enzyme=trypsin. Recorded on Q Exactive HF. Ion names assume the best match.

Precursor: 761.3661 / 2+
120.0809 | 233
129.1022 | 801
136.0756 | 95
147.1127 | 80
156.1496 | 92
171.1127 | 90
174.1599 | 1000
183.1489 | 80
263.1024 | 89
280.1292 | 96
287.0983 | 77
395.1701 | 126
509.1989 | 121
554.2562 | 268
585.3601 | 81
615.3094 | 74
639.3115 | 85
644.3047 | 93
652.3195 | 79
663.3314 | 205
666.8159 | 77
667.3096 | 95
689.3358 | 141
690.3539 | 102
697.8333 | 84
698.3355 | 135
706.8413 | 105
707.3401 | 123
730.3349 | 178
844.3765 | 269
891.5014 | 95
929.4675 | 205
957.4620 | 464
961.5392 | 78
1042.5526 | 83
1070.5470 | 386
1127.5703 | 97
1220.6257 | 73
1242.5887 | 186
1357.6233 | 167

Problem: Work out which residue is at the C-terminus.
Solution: Phenylalanine, F.

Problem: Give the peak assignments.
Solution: y_2 280.1292, b_5 615.3094, b_6 730.3349, b_7 844.3765, b_8 957.4620, b_9 1070.5470, b_10 1127.5703, b_11 1242.5887, y_2-NH3 263.1024, a_8 929.4675, a_9 1042.5526, internal GDN 287.0983, Imm-F 120.0809

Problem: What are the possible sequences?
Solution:
- IRESEDNILGDNF: 99%

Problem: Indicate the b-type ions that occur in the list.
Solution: b5, b6, b7, b8, b9, b10 and b11.